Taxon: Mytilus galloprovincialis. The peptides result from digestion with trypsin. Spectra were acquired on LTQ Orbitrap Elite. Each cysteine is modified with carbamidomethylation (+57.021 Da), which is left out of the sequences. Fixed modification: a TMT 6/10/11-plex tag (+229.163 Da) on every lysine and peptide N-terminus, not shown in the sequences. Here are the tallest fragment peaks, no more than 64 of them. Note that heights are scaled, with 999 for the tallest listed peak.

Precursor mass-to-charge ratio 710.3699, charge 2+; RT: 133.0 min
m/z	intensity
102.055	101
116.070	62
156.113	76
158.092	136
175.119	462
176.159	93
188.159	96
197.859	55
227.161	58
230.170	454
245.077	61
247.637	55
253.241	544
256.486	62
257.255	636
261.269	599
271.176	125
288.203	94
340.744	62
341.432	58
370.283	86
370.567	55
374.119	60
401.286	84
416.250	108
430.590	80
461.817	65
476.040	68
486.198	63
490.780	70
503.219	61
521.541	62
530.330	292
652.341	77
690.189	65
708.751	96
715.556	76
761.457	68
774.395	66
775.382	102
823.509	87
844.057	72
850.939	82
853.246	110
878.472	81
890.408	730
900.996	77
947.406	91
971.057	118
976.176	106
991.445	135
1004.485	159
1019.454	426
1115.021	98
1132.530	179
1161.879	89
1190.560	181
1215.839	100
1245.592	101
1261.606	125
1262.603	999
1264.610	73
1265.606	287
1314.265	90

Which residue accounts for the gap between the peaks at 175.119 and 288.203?
Here the gap is 113.084, a match for leucine or isoleucine (L/I) with its residue mass of 113.084.

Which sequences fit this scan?
WTEEDELLR
Confidence in the match: almost certain, 99%

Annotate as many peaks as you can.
{"y1": 175.119, "y2": 288.203, "y3": 401.286, "y4": 530.330, "y6": 774.395, "y8": 1004.485, "b1": 416.250, "b4": 775.382, "b5": 890.408, "b6": 1019.454, "b7": 1132.530, "y1-NH3": 158.092, "y2-NH3": 271.176, "int. EED": 374.119, "Imm-E": 102.055, "intact tag": 230.170}